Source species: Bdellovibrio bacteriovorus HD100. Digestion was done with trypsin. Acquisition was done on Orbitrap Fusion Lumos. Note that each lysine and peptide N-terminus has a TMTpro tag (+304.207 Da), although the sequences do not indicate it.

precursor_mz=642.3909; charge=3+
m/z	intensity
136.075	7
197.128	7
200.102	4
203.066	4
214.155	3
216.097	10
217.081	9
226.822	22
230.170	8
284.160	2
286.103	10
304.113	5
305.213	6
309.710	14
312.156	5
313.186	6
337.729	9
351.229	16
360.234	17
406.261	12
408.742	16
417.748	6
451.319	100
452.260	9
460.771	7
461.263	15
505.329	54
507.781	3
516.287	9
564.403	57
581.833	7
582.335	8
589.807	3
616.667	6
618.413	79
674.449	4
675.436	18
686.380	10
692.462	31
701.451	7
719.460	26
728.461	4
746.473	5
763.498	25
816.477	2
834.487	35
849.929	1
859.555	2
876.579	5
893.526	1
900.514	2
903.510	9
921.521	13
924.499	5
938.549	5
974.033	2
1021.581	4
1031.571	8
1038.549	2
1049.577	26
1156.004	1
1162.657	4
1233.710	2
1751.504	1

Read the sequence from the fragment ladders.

Taking the precursor at m/z 642.3909 with its charge of 3+, we get a neutral mass of 1924.151 Da.

y series read C-terminus first; origin at water plus a proton (19.018):
y1 451.319: +432.301 = K(+304.21)
y2 564.403: +113.084 = L/I
y3 692.462: +128.059 = Q
y4 763.498: +71.036 = A
y5 876.579: +113.081 = L/I
Subtract the last y ion from the whole peptide (MH+): 1048.58 = an unread stretch

b-ion series, N-terminus onward, starting at 1.007 (a proton):
b1 406.261: +405.254 = T with the terminal +304.21
b2 505.329: +99.068 = V
b3 618.413: +113.084 = L/I
b4 719.460: +101.047 = T
b5 834.487: +115.027 = D
b6 921.521: +87.034 = S
b7 1049.577: +128.056 = Q
b8 1162.657: +113.080 = L/I

The peptide that matches is TVLTDSQLAQLK, with a calculated mass of 1924.149 Da. Telling L from I takes more than these masses.

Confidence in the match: near certain
Marked peaks: y(1) (451.319), y(2) (564.403), y(3) (692.462), y(4) (763.498), y(5) (876.579), b(1) (406.261), b(2) (505.329), b(3) (618.413), b(4) (719.460), b(5) (834.487), b(6) (921.521), b(7) (1049.577), b(8) (1162.657), y(3)-H2O (674.449), y(3)-NH3 (675.436), y(4)-NH3 (746.473), y(5)-NH3 (859.555), b(4)-H2O (701.451), b(5)-H2O (816.477), b(6)-H2O (903.510), b(7)-H2O (1031.571), a(6) (893.526), a(7) (1021.581), int. AQ (200.102), int. DS (203.066), int. SQ (216.097), int. TD (217.081), int. TDS-H2O (286.103), int. TDS (304.113), int. QLA (313.186), cleaved tag (305.213)